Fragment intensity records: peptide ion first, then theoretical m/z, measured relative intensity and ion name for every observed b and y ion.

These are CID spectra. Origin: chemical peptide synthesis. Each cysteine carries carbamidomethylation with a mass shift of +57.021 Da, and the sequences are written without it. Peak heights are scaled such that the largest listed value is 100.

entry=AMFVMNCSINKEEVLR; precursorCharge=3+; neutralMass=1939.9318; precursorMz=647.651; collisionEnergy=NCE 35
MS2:
203.0849 (Intensität 2.0) = b2
350.1533 (Intensität 5.0) = b3
387.2714 (Intensität 1.0) = y3
444.2509 (Intensität 1.0) = y7^2
449.2217 (Intensität 3.0) = b4
516.3140 (Intensität 1.0) = y4
544.3090 (Intensität 1.0) = y9^2
580.2622 (Intensität 36.0) = b5
624.3243 (Intensität 5.0) = y10^2
681.3457 (Intensität 11.0) = y11^2
713.3198 (Intensität 1.0) = b12^2
746.8660 (Intensität 41.0) = y12^2
796.4001 (Intensität 34.0) = y13^2
869.9344 (Intensität 100.0) = y14^2
935.4547 (Intensität 1.0) = y15^2
END

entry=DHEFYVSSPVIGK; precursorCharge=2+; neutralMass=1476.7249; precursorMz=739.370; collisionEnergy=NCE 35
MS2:
253.0931 (Intensität 35.7) = b2
317.2183 (Intensität 11.9) = y3
344.2054 (Intensität 40.5) = y7^2
382.1357 (Intensität 50.0) = b3
513.3395 (Intensität 35.7) = y5
529.2042 (Intensität 33.3) = b4
600.3715 (Intensität 69.0) = y6
681.8563 (Intensität 47.6) = y12^2
687.4036 (Intensität 100.0) = y7
692.2675 (Intensität 57.1) = b5
786.4720 (Intensität 76.2) = y8
791.3359 (Intensität 64.3) = b6
878.3679 (Intensität 38.1) = b7
949.5353 (Intensität 95.2) = y9
965.4000 (Intensität 21.4) = b8
1096.6038 (Intensität 83.3) = y10
1161.5211 (Intensität 19.0) = b10
1225.6464 (Intensität 73.8) = y11
1274.6052 (Intensität 33.3) = b11
1331.6266 (Intensität 9.5) = b12
END

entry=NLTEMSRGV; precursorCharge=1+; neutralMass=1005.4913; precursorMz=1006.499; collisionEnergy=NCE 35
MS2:
329.1819 (Intensität 4.0) = b3
331.2088 (Intensität 4.0) = y3
418.2408 (Intensität 7.0) = y4
458.2245 (Intensität 10.0) = b4
549.2814 (Intensität 67.0) = y5
589.2650 (Intensität 10.0) = b5
676.2971 (Intensität 7.0) = b6
678.3239 (Intensität 7.0) = y6
779.3716 (Intensität 11.0) = y7
832.3982 (Intensität 100.0) = b7
889.4196 (Intensität 30.0) = b8
892.4557 (Intensität 18.0) = y8
END

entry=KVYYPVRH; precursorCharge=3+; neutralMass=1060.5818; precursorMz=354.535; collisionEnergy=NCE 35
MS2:
156.0768 (Intensität 36.4) = y1
254.6532 (Intensität 40.9) = y4^2
277.6523 (Intensität 9.1) = b4^2
312.1779 (Intensität 31.8) = y2
326.1787 (Intensität 4.5) = b5^2
336.1848 (Intensität 18.2) = y5^2
391.2340 (Intensität 13.6) = b3
411.2463 (Intensität 27.3) = y3
417.7165 (Intensität 27.3) = y6^2
453.7634 (Intensität 100.0) = b7^2
467.2507 (Intensität 100.0) = y7^2
508.2990 (Intensität 54.5) = y4
554.2973 (Intensität 18.2) = b4
671.3624 (Intensität 9.1) = y5
END

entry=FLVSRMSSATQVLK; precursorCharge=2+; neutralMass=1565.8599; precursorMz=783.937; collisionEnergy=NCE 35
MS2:
260.1969 (Intensität 21.2) = y2
261.1598 (Intensität 15.1) = b2
359.2653 (Intensität 12.1) = y3
360.2282 (Intensität 9.1) = b3
411.2206 (Intensität 3.0) = b7^2
447.2602 (Intensität 3.0) = b4
487.3239 (Intensität 15.1) = y4
490.2551 (Intensität 15.1) = b9^2
540.7789 (Intensität 24.2) = b10^2
560.8108 (Intensität 12.1) = y10^2
588.3715 (Intensität 24.2) = y5
603.3613 (Intensität 27.3) = b5
604.8082 (Intensität 54.5) = b11^2
653.8610 (Intensität 15.1) = y12^2
654.3425 (Intensität 48.5) = b12^2
659.4086 (Intensität 6.1) = y6
710.8845 (Intensität 24.2) = b13^2
734.4018 (Intensität 36.4) = b6
746.4407 (Intensität 18.2) = y7
821.4338 (Intensität 33.3) = b7
833.4727 (Intensität 12.1) = y8
908.4658 (Intensität 18.2) = b8
964.5132 (Intensität 27.3) = y9
979.5030 (Intensität 42.4) = b9
1080.5507 (Intensität 33.3) = b10
1207.6464 (Intensität 9.1) = y11
1208.6093 (Intensität 69.7) = b11
1306.7147 (Intensität 15.1) = y12
1307.6776 (Intensität 100.0) = b12
1419.7988 (Intensität 9.1) = y13
1420.7617 (Intensität 81.8) = b13
END

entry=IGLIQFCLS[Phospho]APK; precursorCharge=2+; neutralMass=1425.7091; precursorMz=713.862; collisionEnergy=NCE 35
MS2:
244.1656 (Intensität 40.0) = y2
284.1969 (Intensität 51.0) = b3
315.2027 (Intensität 26.0) = y3
397.2809 (Intensität 39.0) = b4
451.6957 (Intensität 3.0) = y7^2
482.2010 (Intensität 31.0) = y4
515.7250 (Intensität 8.0) = y8^2
525.3395 (Intensität 70.0) = b5
572.2670 (Intensität 17.0) = y9^2
595.2851 (Intensität 10.0) = y5
628.8091 (Intensität 29.0) = y10^2
657.3198 (Intensität 67.0) = y11^2
672.4079 (Intensität 24.0) = b6
755.3157 (Intensität 18.0) = y6
832.4386 (Intensität 16.0) = b7
902.3842 (Intensität 100.0) = y7
945.5226 (Intensität 32.0) = b8
1030.4427 (Intensität 18.0) = y8
1143.5269 (Intensität 22.0) = y9
1183.5581 (Intensität 7.0) = b10
1256.6108 (Intensität 1.0) = y10
1280.6108 (Intensität 2.0) = b11
1313.6323 (Intensität 3.0) = y11
END

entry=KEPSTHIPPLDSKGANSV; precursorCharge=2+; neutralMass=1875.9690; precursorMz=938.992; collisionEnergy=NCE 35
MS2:
543.2773 (Intensität 1.0) = b5
662.3468 (Intensität 20.0) = y7
680.3362 (Intensität 5.0) = b6
715.8856 (Intensität 1.0) = b13^2
777.3737 (Intensität 4.0) = y8
779.9149 (Intensität 4.0) = b15^2
793.4203 (Intensität 60.0) = b7
810.4230 (Intensität 28.0) = y16^2
836.9363 (Intensität 6.0) = b16^2
874.9443 (Intensität 7.0) = y17^2
880.4523 (Intensität 10.0) = b17^2
890.4730 (Intensität 3.0) = b8
987.5258 (Intensität 3.0) = b9
1084.5634 (Intensität 100.0) = y11
1100.6099 (Intensität 2.0) = b10
1197.6473 (Intensität 5.0) = y12
1215.6368 (Intensität 19.0) = b11
1334.7063 (Intensität 2.0) = y13
1430.7638 (Intensität 2.0) = b13
1619.8387 (Intensität 2.0) = y16
END

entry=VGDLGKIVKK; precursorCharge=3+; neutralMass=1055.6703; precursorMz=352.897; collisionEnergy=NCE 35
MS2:
147.1128 (Intensität 4.0) = y1
157.0972 (Intensität 4.0) = b2
244.1838 (Intensität 3.0) = y4^2
272.1241 (Intensität 4.0) = b3
275.2078 (Intensität 1.0) = y2
285.6659 (Intensität 1.0) = b6^2
336.7420 (Intensität 3.0) = y6^2
374.2762 (Intensität 2.0) = y3
393.2840 (Intensität 11.0) = y7^2
442.2296 (Intensität 8.0) = b5
450.7975 (Intensität 18.0) = y8^2
455.7896 (Intensität 2.0) = b9^2
479.3082 (Intensität 100.0) = y9^2
487.3603 (Intensität 2.0) = y4
570.3246 (Intensität 1.0) = b6
683.4086 (Intensität 1.0) = b7
782.4771 (Intensität 1.0) = b8
END

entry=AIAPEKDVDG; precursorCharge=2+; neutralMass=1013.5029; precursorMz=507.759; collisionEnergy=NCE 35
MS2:
185.1284 (Intensität 26.0) = b2
191.0663 (Intensität 8.0) = y2
256.1656 (Intensität 31.0) = b3
380.1796 (Intensität 52.0) = y7^2
405.1616 (Intensität 2.0) = y4
412.7292 (Intensität 3.0) = b8^2
415.6982 (Intensität 88.0) = y8^2
470.2427 (Intensität 53.0) = b9^2
472.2402 (Intensität 10.0) = y9^2
482.2609 (Intensität 4.0) = b5
533.2566 (Intensität 1.0) = y5
610.3559 (Intensität 3.0) = b6
662.2991 (Intensität 2.0) = y6
725.3828 (Intensität 2.0) = b7
759.3519 (Intensität 100.0) = y7
824.4512 (Intensität 25.0) = b8
830.3890 (Intensität 57.0) = y8
END

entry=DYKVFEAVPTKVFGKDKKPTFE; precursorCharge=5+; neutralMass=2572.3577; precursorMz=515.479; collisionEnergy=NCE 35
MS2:
279.0975 (Intensität 1.0) = b2
391.6896 (Intensität 2.0) = b6^2
407.1925 (Intensität 8.0) = b3
476.7424 (Intensität 5.0) = b8^2
493.2293 (Intensität 2.0) = y4
506.2609 (Intensität 2.0) = b4
541.3031 (Intensität 100.0) = y14^3
570.6469 (Intensität 4.0) = b15^3
598.8192 (Intensität 22.0) = y10^2
641.0192 (Intensität 13.0) = y17^3
653.3293 (Intensität 1.0) = b5
690.0420 (Intensität 1.0) = y18^3
723.0648 (Intensität 2.0) = y19^3
782.3719 (Intensität 1.0) = b6
811.4510 (Intensität 3.0) = y14^2
853.4091 (Intensität 8.0) = b7
855.4667 (Intensität 1.0) = b15^2
END